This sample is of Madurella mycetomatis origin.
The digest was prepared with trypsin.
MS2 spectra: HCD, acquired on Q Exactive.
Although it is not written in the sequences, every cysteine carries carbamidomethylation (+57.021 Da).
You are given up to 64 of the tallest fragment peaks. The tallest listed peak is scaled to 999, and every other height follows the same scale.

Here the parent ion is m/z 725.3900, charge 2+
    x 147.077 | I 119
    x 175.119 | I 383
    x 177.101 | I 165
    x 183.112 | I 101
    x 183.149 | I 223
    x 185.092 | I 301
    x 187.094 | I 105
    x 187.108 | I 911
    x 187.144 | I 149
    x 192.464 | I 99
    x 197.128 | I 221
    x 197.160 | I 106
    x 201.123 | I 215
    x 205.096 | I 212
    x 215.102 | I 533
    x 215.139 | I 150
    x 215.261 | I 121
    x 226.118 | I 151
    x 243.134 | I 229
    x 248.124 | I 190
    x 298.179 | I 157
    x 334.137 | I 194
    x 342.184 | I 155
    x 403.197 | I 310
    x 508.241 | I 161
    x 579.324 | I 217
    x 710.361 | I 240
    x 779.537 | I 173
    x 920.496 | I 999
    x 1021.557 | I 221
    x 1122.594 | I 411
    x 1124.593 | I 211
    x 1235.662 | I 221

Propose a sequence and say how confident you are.
1. DVLTTPLMFSGLR (confidence 0.99)

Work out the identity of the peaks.
920.496: y8
187.108: a2
215.102: b2
1122.594: y10
175.119: y1
710.361: y6
197.128: int LT-H2O
1021.557: y9
1235.662: y11
579.324: y5
342.184: int PLM
215.139: int LT
187.144: int LT-CO

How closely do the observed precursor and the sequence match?
Against the calculated m/z of 725.3921, the error is -3.0 ppm.

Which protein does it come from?
Translocase of outer membrane 40 kDa subunit (MMYC01_203644, A0A175W4U9), residues 53 to 65.

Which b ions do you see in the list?
b2.